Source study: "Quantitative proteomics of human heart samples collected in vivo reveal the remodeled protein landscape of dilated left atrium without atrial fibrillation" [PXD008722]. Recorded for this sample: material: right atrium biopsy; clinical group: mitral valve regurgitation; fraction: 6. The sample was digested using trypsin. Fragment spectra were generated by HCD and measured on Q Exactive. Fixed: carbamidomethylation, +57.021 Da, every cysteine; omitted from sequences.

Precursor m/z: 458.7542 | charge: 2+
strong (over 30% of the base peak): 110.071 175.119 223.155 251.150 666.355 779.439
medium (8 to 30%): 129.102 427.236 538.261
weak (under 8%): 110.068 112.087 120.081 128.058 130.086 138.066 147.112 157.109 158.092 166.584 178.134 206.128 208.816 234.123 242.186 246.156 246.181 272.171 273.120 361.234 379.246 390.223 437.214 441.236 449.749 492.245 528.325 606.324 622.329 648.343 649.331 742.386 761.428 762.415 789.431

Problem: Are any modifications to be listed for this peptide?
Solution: No, none.

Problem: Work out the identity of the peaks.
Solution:
175.119: y1
437.214: y3
538.261: y4
666.355: y5
779.439: y6
390.223: y6^2
251.150: b2
379.246: b3
742.386: b6
157.109: y1-18
158.092: y1-17
273.120: y2-17
648.343: y5-18
649.331: y5-17
761.428: y6-18
762.415: y6-17
361.234: b3-18
223.155: a2
449.749: prec-18^2
242.186: LK internal
492.245: KTFD internal
110.071: immonium H
112.087: immonium R-17
120.081: immonium F

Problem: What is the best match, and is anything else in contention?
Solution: HLKTFDR (prob. 99%)

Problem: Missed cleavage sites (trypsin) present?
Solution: 1; cleavage was missed after K3.